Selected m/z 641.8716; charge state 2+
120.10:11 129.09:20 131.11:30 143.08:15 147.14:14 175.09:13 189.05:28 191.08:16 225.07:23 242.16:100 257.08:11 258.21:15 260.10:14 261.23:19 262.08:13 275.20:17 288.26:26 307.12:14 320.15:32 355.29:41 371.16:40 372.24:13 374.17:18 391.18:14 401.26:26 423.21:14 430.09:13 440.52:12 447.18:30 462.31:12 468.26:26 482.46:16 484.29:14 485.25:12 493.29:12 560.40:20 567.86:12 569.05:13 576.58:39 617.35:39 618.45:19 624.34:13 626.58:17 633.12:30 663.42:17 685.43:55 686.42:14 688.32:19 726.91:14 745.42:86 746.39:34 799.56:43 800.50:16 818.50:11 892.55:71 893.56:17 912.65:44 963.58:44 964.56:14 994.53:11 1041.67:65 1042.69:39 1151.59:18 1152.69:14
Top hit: LQELNPTILNK
How sure: 0.99
Other candidates: none
Precursor error: -0.5 ppm
Protein match: Integrase family protein (Ccel_0820, B8I8G5)
Location: 111-121
Measured neutral mass: 1281.729 Da
Stretches of unproven order: L1-Q2, P6-I8
Interpreted peaks:
120.10 11 ?
129.09 20 y1-H2O
131.11 30 ?
143.08 15 ?
147.14 14 y1
175.09 13 ?
189.05 28 ?
191.08 16 ?
225.07 23 b2-NH3
242.16 100 b2
257.08 11 ?
258.21 15 ?
260.10 14 ?
261.23 19 y2
262.08 13 ?
275.20 17 ?
288.26 26 ?
307.12 14 ?
320.15 32 ?
355.29 41 ?
371.16 40 b3
372.24 13 b3 isotope
374.17 18 y3
391.18 14 ?
401.26 26 ?
423.21 14 ?
430.09 13 ?
440.52 12 ?
447.18 30 ?
462.31 12 ?
468.26 26 ?
482.46 16 ?
484.29 14 b4
485.25 12 ?
493.29 12 ?
560.40 20 ?
567.86 12 ?
569.05 13 ?
576.58 39 ?
617.35 39 ?
618.45 19 ?
624.34 13 ?
626.58 17 ?
633.12 30 prec-H2O++
663.42 17 ?
685.43 55 y6
686.42 14 y6 isotope
688.32 19 ?
726.91 14 ?
745.42 86 ?
746.39 34 ?
799.56 43 y7
800.50 16 y7 isotope
818.50 11 ?
892.55 71 b8-NH3
893.56 17 b8-NH3 isotope
912.65 44 y8
963.58 44 ?
964.56 14 ?
994.53 11 ?
1041.67 65 y9
1042.69 39 y9 isotope
1151.59 18 ?
1152.69 14 ?

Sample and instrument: Enzyme: trypsin. Spectra from LTQ Orbitrap Elite, fragmentation method HCD. Fragment m/z values are accurate only to about 0.5.